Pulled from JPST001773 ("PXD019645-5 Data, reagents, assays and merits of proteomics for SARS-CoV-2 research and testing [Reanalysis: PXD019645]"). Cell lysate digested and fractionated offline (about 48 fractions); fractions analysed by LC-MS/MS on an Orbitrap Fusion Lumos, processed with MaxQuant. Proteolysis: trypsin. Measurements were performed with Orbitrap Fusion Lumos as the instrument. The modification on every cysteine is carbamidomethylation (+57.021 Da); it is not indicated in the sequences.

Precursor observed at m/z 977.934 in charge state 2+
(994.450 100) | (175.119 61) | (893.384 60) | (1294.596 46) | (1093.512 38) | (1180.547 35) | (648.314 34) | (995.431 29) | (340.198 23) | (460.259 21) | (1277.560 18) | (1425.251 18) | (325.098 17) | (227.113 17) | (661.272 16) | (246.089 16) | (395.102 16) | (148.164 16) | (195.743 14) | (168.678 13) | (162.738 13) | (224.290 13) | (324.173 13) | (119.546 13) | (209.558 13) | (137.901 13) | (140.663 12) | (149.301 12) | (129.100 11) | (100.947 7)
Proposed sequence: LGGGMGGMNSVTGGMGMGLDR (confidence 0.90)
Modified residues: none
Elemental formula: C76H131N25O27S4
Calculated monoisotopic mass: 1953.8529 Da
Explained intensity: 61%
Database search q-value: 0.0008
Measured neutral mass: 1953.853 Da
Order not shown by the fragments: L1-M8, G13-M15, G16-M17, G18-D20
Assignments:
* 175.119 = y1
* 460.259 = y4
* 648.314 = y6
* 893.384 = y9
* 994.450 = y10
* 1093.512 = y11
* 1180.547 = y12
* 1294.596 = y13
* 661.272 = b8
* 1277.560 = y13-NH3
* 246.089 = internal MN